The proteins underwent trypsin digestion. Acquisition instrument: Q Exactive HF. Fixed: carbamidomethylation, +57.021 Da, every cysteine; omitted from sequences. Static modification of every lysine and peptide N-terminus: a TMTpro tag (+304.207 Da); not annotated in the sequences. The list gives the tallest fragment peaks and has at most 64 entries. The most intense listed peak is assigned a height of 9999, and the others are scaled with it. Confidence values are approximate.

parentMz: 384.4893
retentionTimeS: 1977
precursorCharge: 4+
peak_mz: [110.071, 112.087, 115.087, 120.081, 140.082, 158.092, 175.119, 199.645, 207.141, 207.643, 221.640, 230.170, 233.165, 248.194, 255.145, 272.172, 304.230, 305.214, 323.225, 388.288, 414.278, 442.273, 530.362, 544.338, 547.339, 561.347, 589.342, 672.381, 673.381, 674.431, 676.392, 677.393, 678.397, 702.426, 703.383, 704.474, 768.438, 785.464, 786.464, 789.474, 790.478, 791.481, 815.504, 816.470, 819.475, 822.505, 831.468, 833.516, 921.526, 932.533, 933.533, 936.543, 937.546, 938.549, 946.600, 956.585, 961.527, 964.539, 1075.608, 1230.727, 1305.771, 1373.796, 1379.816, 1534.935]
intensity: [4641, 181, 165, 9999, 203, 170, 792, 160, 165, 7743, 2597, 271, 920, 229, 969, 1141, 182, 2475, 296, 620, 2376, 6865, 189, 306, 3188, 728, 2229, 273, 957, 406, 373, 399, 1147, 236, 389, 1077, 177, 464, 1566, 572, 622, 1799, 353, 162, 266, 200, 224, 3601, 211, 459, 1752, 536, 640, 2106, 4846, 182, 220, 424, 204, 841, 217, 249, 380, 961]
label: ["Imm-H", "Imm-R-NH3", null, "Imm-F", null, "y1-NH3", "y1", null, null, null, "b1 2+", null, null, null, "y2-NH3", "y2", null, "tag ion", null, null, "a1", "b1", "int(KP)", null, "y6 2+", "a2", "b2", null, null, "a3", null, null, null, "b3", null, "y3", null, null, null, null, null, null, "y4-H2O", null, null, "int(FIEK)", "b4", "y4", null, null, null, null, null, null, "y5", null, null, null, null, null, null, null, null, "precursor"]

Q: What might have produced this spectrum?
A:
- HFIEKPR: 0.99

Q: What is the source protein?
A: NBAS subunit of NRZ tethering complex (Nbas, F1M0U5), residues 1949 to 1955 (shared; other genes: 1).

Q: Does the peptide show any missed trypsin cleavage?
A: It has none.